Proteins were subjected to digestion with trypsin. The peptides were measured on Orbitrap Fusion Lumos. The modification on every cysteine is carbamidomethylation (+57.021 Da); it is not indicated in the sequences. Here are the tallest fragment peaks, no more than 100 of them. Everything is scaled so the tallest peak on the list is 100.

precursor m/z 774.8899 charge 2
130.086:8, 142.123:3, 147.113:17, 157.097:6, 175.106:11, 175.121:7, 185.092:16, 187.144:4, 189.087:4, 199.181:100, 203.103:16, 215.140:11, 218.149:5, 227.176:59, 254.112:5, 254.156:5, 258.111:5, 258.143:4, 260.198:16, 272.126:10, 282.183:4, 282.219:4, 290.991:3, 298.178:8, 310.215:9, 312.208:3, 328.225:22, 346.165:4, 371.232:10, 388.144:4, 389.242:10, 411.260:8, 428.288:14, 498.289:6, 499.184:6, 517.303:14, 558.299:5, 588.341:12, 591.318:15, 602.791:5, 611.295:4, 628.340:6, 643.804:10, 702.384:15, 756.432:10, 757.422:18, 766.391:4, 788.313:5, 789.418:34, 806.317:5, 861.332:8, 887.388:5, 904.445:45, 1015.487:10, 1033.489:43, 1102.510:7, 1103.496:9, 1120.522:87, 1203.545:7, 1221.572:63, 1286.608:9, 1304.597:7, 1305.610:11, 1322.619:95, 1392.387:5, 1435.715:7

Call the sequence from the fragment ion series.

The neutral mass of the precursor (m/z 774.8899, 2+) is 1547.765 Da.

y series, C-terminal residue first, counted from water plus a proton (19.018):
y1 147.113: +128.095 = K
y2 260.198: +113.085 = L/I
y3 389.242: +129.044 = E
y4 517.303: +128.061 = Q
y5 588.341: +71.038 = A
y6 702.384: +114.043 = N
y7 789.418: +87.034 = S
y8 904.445: +115.027 = D
y9 1033.489: +129.044 = E
y10 1120.522: +87.033 = S
y11 1221.572: +101.050 = T
y12 1322.619: +101.047 = T
y13 1435.715: +113.096 = L/I
From the end of the y ladder to the whole peptide (MH+): 113.06 = L/I

In the b series, reading runs from the N-terminus and begins at a proton (1.007):
b2 227.176: +226.169 = perhaps L/I + L/I
b3 328.225: +101.049 = T

The match is ILTTSEDSNAQEIK (calculated mass 1547.768 Da). The masses do not tell L from I, so that choice is not read from the ladders.

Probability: 0.99
Matched peaks:
130.086,y1-NH3
147.113,y1
185.092,internal TT-H2O
187.144,internal LT-CO
189.087,internal TS
199.181,a2
203.103,internal TT
215.140,internal LT
227.176,b2
258.111,internal QE
260.198,y2
310.215,b3-H2O
328.225,b3
371.232,y3-H2O
389.242,y3
411.260,b4-H2O
517.303,y4
588.341,y5
611.295,y11++
702.384,y6
766.391,prec-NH3++
789.418,y7
904.445,y8
1015.487,y9-H2O
1033.489,y9
1102.510,y10-H2O
1103.496,y10-NH3
1120.522,y10
1221.572,y11
1304.597,y12-H2O
1305.610,y12-H2O isotope
1322.619,y12
1435.715,y13